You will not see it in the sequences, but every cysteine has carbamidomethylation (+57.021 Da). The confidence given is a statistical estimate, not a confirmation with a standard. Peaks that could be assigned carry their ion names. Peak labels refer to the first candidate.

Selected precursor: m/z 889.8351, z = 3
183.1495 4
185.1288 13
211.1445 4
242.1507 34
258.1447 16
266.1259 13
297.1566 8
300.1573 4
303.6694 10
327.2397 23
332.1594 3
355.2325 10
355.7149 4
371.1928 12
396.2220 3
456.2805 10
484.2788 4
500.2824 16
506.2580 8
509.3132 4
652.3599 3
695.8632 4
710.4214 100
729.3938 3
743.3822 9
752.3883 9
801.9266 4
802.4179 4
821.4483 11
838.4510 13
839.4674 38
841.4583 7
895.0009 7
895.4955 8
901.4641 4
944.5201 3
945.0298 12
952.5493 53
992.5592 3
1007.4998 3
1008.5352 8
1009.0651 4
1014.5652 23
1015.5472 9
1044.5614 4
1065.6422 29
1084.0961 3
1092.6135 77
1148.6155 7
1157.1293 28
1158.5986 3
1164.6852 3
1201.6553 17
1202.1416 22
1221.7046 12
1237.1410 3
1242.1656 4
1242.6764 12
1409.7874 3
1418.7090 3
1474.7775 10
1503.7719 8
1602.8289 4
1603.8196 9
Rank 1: no confident match

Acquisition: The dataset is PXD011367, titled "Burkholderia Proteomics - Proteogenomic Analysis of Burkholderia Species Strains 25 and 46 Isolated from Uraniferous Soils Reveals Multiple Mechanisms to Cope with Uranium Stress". The biological material was derived from Burkholderia sp. H5.7(2011). The proteins were cleaved with trypsin. Note that the instrument was Q Exactive.